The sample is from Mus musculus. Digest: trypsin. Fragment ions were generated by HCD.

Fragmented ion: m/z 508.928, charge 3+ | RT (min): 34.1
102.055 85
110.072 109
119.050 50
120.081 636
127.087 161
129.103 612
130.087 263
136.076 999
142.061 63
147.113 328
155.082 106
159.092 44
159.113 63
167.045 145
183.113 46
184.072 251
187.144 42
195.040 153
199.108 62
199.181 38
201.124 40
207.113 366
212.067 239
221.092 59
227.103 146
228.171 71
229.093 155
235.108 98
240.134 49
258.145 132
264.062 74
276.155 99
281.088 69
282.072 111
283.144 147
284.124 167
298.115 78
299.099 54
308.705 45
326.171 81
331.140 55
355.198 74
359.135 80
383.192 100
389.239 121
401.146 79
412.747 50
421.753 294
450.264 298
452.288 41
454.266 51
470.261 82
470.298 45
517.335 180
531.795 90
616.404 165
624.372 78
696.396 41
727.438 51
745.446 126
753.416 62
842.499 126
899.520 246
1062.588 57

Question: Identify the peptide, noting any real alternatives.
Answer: NNSFYGPEVKIEK (99%)

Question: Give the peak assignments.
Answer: imm. E at 102.055, imm. F at 120.081, internal GP-CO at 127.087, y1-H2O+ at 129.103, y1-NH3+ at 130.087, imm. Y at 136.076, y1+ at 147.113, internal GP at 155.082, internal PE-CO at 199.108, internal SF-CO at 207.113, b2-NH3+ at 212.067, internal YG at 221.092, internal PE at 227.103, internal VK at 228.171, b2+ at 229.093, internal SF at 235.108, y2-H2O+ at 258.145, y2+ at 276.155, internal GPE at 284.124, b3-H2O+ at 298.115, b3-NH3+ at 299.099, y5++ at 308.705, internal PEV at 326.171, internal GPEV at 383.192, y3+ at 389.239, y7-H2O++ at 412.747, y7++ at 421.753, y8++ at 450.264, internal PEVK at 454.266, internal EVKI at 470.298, y4+ at 517.335, y9++ at 531.795, y5+ at 616.404, internal PEVKIE at 696.396, y6-H2O+ at 727.438, y6+ at 745.446, y7+ at 842.499, y8+ at 899.520, y9+ at 1062.588